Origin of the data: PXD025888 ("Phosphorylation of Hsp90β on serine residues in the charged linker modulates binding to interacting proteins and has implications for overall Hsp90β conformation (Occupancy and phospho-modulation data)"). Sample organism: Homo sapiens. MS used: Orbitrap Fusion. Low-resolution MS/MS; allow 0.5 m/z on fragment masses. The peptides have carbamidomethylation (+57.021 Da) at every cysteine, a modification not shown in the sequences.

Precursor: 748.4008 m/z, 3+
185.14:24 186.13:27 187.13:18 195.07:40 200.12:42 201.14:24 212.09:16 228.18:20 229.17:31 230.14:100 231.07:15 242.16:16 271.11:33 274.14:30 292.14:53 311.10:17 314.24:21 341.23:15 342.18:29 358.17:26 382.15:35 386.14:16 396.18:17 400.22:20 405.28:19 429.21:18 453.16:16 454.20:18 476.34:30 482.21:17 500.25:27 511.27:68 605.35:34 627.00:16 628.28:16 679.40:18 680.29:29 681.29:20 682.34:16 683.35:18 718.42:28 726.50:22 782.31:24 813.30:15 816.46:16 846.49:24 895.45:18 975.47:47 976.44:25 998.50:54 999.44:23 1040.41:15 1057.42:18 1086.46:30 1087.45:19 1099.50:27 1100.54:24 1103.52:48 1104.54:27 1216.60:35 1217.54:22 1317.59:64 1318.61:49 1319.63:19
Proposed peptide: TQQAAQANITLQEQIEAIHK(+8)
Confidence in the match: 0.99
Modified residues: a heavy SILAC label on K20
Monoisotopic mass: 2242.1797 Da
Mass error: +0.4 ppm
Share of listed intensity explained: 42%
Protein match: Splicing factor 3A subunit 1 (SF3A1, Q15459)
Position in protein: 512-531
Order not shown by the fragments: T1-Q2, A7-N8, H19-K20
Labelled peaks:
185.14 24 n/a
186.13 27 n/a
187.13 18 n/a
195.07 40 n/a
200.12 42 n/a
201.14 24 n/a
212.09 16 b2-H2O
228.18 20 n/a
229.17 31 n/a
230.14 100 b2
231.07 15 n/a
242.16 16 n/a
271.11 33 n/a
274.14 30 y2-H2O
292.14 53 y2
311.10 17 n/a
314.24 21 n/a
341.23 15 n/a
342.18 29 n/a
358.17 26 b3
382.15 35 n/a
386.14 16 n/a
396.18 17 n/a
400.22 20 n/a
405.28 19 y3
429.21 18 b4
453.16 16 n/a
454.20 18 n/a
476.34 30 y4
482.21 17 b5-H2O
500.25 27 b5
511.27 68 n/a
605.35 34 y5
627.00 16 n/a
628.28 16 b6
679.40 18 n/a
680.29 29 n/a
681.29 20 n/a
682.34 16 n/a
683.35 18 n/a
718.42 28 y6
726.50 22 n/a
782.31 24 n/a
813.30 15 b8
816.46 16 n/a
846.49 24 y7
895.45 18 n/a
975.47 47 y8
976.44 25 n/a
998.50 54 n/a
999.44 23 n/a
1040.41 15 n/a
1057.42 18 n/a
1086.46 30 n/a
1087.45 19 n/a
1099.50 27 n/a
1100.54 24 n/a
1103.52 48 y9
1104.54 27 y9 iso1
1216.60 35 y10
1217.54 22 y10 iso1
1317.59 64 y11
1318.61 49 y11 iso1
1319.63 19 n/a